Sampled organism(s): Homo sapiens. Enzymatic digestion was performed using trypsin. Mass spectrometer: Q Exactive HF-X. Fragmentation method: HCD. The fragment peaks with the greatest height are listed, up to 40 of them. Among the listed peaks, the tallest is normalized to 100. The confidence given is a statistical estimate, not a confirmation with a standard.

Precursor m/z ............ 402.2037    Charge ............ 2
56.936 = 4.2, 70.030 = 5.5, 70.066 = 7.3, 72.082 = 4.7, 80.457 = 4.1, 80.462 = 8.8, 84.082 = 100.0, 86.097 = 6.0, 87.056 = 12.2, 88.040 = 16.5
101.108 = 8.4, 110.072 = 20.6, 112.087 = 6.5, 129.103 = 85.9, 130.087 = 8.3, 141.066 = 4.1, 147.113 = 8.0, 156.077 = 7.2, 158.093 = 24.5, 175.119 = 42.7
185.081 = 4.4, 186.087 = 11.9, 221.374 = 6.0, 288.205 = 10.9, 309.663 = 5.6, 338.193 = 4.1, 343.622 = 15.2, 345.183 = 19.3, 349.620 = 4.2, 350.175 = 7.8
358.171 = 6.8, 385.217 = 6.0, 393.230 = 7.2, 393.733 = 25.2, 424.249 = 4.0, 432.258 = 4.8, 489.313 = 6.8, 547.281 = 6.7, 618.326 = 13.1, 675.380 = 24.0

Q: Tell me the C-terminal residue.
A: Arginine, R.

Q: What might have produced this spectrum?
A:
1) NAADKER, very strong, 98%

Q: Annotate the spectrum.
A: imm. K-NH3 at 84.082, a1 at 87.056, imm. D at 88.040, imm. K at 101.108, imm. R-NH3 at 112.087, a2 at 158.093, y1 at 175.119, b2 at 186.087, y5++ at 309.663, y6++ at 345.183, y3 at 432.258, y4 at 547.281, y5 at 618.326

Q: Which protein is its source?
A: Golgi phosphoprotein 3 (GOLPH3, Q9H4A6), residues 21 to 27.

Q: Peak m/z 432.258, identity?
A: mz=432.258; ion=y3; description=the last 3 residues (KER), charge 1+

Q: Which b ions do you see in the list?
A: b2.